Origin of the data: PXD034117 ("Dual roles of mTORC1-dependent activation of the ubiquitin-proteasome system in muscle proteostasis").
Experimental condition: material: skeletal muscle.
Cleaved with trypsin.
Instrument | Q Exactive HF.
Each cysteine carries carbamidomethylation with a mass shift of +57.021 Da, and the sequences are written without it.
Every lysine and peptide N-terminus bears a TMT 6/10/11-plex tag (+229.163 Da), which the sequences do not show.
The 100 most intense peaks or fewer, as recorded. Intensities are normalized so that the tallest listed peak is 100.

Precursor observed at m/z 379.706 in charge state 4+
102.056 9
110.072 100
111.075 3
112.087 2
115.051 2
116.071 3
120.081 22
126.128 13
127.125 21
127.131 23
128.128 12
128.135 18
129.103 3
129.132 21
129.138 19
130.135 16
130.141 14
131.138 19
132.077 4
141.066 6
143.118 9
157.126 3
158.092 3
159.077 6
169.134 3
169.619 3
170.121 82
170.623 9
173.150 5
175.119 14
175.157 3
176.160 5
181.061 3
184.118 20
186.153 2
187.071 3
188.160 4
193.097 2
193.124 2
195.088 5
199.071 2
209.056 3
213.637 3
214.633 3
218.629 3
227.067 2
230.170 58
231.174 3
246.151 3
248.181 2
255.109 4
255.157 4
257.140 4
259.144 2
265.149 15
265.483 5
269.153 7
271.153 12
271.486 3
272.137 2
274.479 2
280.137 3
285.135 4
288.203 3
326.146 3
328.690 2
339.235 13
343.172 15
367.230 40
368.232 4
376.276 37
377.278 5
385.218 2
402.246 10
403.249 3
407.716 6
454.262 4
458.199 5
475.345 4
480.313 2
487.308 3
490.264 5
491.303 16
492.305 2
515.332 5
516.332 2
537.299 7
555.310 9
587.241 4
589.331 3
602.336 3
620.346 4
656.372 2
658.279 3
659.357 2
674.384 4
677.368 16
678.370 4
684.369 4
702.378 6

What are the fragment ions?
102.06: immonium E, 110.07: immonium H, 111.08: immonium H isotope, 120.08: immonium F, 126.13: reporter ion, 127.13: reporter ion, 127.13: reporter ion, 128.13: reporter ion, 128.14: reporter ion, 129.13: reporter ion, 129.14: reporter ion, 130.14: reporter ion, 130.14: reporter ion, 131.14: reporter ion, 159.08: internal GE-CO, 184.12: b1²⁺, 187.07: internal GE, 195.09: internal HG, 218.63: b2-H2O²⁺, 230.17: tag ion, 231.17: tag ion isotope, 257.14: internal FH-CO, 269.15: b3-H2O²⁺, 285.14: internal FH, 339.24: a1, 367.23: b1, 368.23: b1 isotope, 376.28: y1, 377.28: y1 isotope, 407.72: y5²⁺, 454.26: b2, 491.30: y2, 492.31: y2 isotope, 537.30: b3-H2O, 555.31: b3, 602.34: y3-H2O, 620.35: y3, 659.36: y4-H2O, 674.38: a4, 677.37: y4, 678.37: y4 isotope, 684.37: b4-H2O, 702.38: b4

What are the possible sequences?
1. HSTFHGEDK (confidence 99%)

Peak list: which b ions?
b1, b2, b3 and b4.

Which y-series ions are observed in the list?
y1, y2, y3, y4 and y5.

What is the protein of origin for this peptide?
Stromal interaction molecule 1 (Stim1, P70302), residues 105 to 113.

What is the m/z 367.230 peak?
m/z: 367.230 | Ion: b1 | Description: the first residue (H), charge 1+